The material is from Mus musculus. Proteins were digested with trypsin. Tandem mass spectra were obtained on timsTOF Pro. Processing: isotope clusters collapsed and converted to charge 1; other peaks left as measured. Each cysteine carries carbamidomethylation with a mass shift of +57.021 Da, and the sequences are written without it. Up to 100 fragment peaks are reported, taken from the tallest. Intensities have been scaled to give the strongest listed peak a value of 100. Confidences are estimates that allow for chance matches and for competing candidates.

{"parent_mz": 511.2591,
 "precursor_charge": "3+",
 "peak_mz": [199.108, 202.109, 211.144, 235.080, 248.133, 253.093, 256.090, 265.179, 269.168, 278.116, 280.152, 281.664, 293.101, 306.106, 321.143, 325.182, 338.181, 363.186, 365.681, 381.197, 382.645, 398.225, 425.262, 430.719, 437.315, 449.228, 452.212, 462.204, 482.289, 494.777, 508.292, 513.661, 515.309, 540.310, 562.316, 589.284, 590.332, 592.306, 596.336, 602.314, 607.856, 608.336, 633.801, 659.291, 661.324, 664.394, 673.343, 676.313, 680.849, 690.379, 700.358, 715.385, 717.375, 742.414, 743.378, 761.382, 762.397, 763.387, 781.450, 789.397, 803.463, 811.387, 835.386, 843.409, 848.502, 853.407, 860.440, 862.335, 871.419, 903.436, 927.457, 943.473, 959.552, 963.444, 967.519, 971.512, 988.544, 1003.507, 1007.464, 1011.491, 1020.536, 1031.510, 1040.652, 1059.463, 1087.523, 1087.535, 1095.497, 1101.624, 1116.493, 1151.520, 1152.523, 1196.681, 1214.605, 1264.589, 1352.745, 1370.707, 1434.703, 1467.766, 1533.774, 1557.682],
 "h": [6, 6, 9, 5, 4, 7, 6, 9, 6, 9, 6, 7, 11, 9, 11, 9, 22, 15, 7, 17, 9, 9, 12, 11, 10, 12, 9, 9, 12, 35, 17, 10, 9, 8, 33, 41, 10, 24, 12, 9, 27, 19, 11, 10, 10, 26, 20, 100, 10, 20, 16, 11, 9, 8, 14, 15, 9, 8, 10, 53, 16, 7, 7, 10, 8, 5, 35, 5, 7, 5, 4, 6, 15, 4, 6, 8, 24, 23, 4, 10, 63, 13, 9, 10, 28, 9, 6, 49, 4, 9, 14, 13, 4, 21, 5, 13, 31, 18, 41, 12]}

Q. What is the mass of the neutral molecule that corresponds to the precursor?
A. Multiplying (m/z − 1.00728) by 3 gives a neutral mass of 1530.755 Da.

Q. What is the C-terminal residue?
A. R = arginine.

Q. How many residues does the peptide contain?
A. Its length is 14 residues.

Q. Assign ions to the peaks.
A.
y2 +YR	338.181
y4 +NH	589.284
y5 +S	676.313
y6 +L	789.397
y7 +A	860.440
y7++	430.719
y8 +M[Oxidation]	1007.464
y10 +GS	1151.520
y11 +L	1264.589
y13 +GL	1434.703
b8	743.378
b10 +LS	943.473
y5-NH3	659.291
y7-NH3	843.409
y10-CH4SO	1087.523
y12-NH3++	680.849
y13-CH4SO	1370.707
b7-CH4SO	608.336

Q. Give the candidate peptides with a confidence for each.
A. PGLLGSM[Oxidation]ALSNHYR
Estimated confidence: 0.98

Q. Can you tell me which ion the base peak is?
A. m/z: 676.313 | Ion: y5 | Description: the last 5 residues (SNHYR), charge 1+